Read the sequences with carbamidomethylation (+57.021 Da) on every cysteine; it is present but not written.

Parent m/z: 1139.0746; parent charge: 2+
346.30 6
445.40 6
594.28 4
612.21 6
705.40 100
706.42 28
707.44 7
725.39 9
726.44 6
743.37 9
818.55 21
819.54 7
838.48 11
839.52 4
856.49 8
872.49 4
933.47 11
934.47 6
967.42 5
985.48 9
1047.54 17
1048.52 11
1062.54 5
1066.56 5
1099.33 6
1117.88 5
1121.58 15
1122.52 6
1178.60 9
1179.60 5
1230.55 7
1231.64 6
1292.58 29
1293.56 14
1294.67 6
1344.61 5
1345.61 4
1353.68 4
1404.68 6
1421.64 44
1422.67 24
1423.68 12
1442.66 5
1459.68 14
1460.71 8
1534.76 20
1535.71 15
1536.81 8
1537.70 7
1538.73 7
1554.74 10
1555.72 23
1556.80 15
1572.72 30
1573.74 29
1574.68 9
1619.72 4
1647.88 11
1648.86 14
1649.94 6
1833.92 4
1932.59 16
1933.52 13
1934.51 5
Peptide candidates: {"SAGVDSILIENMNDLPYVQAK": "99%"}
Modifications: none | Theoretical neutral mass: 2276.1358 Da | Mass error: -0.5 ppm | Share of listed intensity explained: 79% | Bond coverage: 11 of 20 | Protein: BtpA family membrane complex biogenesis protein (A0A8W8JV69) | Residues: 17-37 | Taxon: Magallana gigas | Order taken from the database: S1-I7, P16-Y17, Q19-K21
Marked peaks:
* 705.40 = y6
* 1421.64 = y12
* 1572.72 = b15
* 1292.58 = y11
* 1573.74 = b15 13C
* 706.42 = y6 13C
* 1422.67 = y12 13C
* 1555.72 = b15-17
* 818.55 = y7
* 1534.76 = y13
* 1047.54 = y9
* 1535.71 = y13 13C
* 1556.80 = b15-17 13C
* 1459.68 = b14
* 1293.56 = y11 13C
* 1648.86 = y14 13C
* 1647.88 = y14
* 1048.52 = y9 13C
* 933.47 = y8
* 838.48 = b9-18
* 1554.74 = b15-18
* 725.39 = b8-18
* 743.37 = b8
* 985.48 = b10
* 1178.60 = y10
* 856.49 = b9
* 1460.71 = b14 13C
* 819.54 = y7 13C
* 1230.55 = b12
* 934.47 = y8 13C
* 612.21 = b7-18
* 1231.64 = b12 13C
* 445.40 = y4
* 346.30 = y3
* 1404.68 = y12-17
* 967.42 = b10-18
* 1344.61 = b13
* 1442.66 = b14-17
* 1179.60 = y10 13C
* 1345.61 = b13 13C
* 839.52 = b9-18 13C

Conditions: The specimen is from Magallana gigas. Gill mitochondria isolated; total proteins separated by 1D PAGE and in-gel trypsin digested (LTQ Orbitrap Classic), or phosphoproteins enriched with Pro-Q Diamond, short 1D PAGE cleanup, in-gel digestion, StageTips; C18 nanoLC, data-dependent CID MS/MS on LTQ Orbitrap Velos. The sample: material: gill mitochondria; extract: phosphoprotein-enriched mitochondrial proteins. Proteolysis: trypsin. MS2 resolution: low (0.5 m/z tolerance).